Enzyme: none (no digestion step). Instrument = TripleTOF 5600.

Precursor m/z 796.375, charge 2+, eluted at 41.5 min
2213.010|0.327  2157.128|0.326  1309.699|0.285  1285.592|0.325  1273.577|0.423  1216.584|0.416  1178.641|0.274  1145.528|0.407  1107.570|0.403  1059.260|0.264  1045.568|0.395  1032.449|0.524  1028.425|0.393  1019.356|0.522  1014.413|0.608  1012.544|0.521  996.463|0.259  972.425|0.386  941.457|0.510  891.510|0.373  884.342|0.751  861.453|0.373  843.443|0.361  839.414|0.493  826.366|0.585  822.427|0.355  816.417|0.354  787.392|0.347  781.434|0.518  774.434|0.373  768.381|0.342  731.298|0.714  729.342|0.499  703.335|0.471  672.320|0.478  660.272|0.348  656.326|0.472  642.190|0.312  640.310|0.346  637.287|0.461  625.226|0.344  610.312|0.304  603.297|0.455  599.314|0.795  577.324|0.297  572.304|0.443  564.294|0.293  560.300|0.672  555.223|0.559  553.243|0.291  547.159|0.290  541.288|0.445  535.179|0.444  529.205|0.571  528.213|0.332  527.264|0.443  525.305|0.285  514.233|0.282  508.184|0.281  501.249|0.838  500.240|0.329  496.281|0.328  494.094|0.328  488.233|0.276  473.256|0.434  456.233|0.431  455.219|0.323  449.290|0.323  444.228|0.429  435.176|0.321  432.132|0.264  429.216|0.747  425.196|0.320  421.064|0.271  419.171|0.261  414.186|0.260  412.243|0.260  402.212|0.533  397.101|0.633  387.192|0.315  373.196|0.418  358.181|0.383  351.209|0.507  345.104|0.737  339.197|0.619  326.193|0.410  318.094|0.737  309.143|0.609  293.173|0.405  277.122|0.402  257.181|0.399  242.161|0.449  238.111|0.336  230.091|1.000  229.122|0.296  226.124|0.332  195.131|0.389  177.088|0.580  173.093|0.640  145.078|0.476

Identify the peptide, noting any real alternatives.
DNDSDLALGMLAGAATG
Assignment confidence: 99%

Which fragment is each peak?
- y2, 177.09
- internal DSD, 318.09
- b3, 345.10
- y5-H2O, 358.18
- internal ALGM, 373.20
- internal SDLA, 387.19
- y6-H2O, 429.22
- b4, 432.13
- b5, 547.16
- y7, 560.30
- b6, 660.27
- b7, 731.30
- precursor-H2O++, 787.39
- b8-H2O, 826.37
- y10-H2O, 843.44
- y10, 861.45
- b9-NH3, 884.34
- b10-H2O, 1014.41
- b10, 1032.45
- y12, 1045.57
- b11, 1145.53
- b12, 1216.58
- b13, 1273.58

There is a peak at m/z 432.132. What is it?
m/z 432.132, ion b4, the first 4 residues (DNDS), charge 1+.

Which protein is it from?
Pleckstrin homology domain-containing family B member 2 (PLEKHB2, Q96CS7), residues 196 to 212.

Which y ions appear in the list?
y2, y7, y10 and y12.